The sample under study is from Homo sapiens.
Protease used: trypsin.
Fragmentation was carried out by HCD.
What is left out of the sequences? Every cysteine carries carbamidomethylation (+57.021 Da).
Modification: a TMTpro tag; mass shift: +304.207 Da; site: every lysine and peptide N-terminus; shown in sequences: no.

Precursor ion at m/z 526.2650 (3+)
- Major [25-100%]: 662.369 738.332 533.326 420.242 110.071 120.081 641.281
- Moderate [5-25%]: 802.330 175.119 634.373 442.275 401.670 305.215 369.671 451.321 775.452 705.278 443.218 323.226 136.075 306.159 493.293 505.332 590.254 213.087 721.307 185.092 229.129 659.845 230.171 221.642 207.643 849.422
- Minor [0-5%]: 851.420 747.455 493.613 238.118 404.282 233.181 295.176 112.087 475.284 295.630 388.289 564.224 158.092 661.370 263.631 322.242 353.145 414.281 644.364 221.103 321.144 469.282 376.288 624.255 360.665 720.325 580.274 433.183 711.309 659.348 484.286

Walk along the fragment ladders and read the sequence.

From precursor m/z 526.2650 and charge 3+, the neutral mass comes to 1575.773 Da.

y ladder as read from the C-terminus, with water plus a proton (19.018) as the base:
y1 175.119: +156.101 = R
y2 306.159: +131.040 = M
y3 443.218: +137.059 = H
y4 590.254: +147.036 = M(+15.99)
y5 705.278: +115.024 = D
y6 802.330: +97.052 = P
Gap between the last y ion and the whole peptide (MH+): 774.45 = a stretch of undetermined residues

b-ion series, N-terminus onward, starting at 1.007 (a proton):
b1 420.242: +419.235 = D with the terminal +304.21
b2 533.326: +113.084 = L/I
b3 662.369: +129.043 = E
b4 775.452: +113.083 = L/I

Peptide matched to the spectrum: DLELPDM[Oxidation]HMR, computed mass 1575.771 Da. Telling L from I takes more than these masses.

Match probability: 99%
Assignments: 662.369 b3, 738.332 y6-CH4SO, 533.326 b2, 420.242 b1, 110.071 imm. H, 641.281 y5-CH4SO, 802.330 y6, 175.119 y1, 634.373 a3, 401.670 y6 2+, 305.215 whole tag, 369.671 y6-CH4SO 2+, 775.452 b4, 705.278 y5, 443.218 y3, 306.159 y2, 505.332 a2, 590.254 y4, 213.087 internal-PD, 185.092 internal-PD-CO, 851.420 y7-CH4SO, 747.455 a4, 112.087 imm. R-NH3, 295.630 y4 2+, 158.092 y1-NH3, 263.631 y4-CH4SO 2+, 353.145 y5 2+, 321.144 y5-CH4SO 2+